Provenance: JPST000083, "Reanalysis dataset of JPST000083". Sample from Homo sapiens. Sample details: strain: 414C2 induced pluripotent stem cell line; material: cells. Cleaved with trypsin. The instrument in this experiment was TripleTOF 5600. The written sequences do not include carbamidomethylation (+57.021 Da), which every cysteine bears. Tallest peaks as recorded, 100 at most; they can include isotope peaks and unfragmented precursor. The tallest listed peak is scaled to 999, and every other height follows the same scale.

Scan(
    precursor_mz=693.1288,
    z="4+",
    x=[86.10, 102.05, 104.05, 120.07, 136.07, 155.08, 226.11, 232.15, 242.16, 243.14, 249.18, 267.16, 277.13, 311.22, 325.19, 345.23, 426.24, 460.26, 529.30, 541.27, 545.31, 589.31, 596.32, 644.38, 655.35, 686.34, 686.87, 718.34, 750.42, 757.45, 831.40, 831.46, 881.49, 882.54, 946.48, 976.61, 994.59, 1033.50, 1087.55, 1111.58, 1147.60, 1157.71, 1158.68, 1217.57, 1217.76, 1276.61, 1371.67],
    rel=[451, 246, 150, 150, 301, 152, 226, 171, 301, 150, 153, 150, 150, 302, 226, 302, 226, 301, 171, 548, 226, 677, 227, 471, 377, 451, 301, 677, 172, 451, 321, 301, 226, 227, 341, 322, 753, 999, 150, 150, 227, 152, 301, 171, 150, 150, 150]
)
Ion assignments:
345.23 → y3
460.26 → y4
589.31 → y5
718.34 → y6
1033.50 → y9
1371.67 → y13
686.34 → y13++
655.35 → b6
994.59 → b9
750.42 → b7-H2O
976.61 → b9-H2O
426.24 → internal-PGAIS
541.27 → internal-PGAISD
86.10 → Imm-L/I
136.07 → Imm-Y
Interpretation: LQVGQELLLYLGAPGAISDLEEDLGR - 0.60
Neutral mass: 2768.486 Da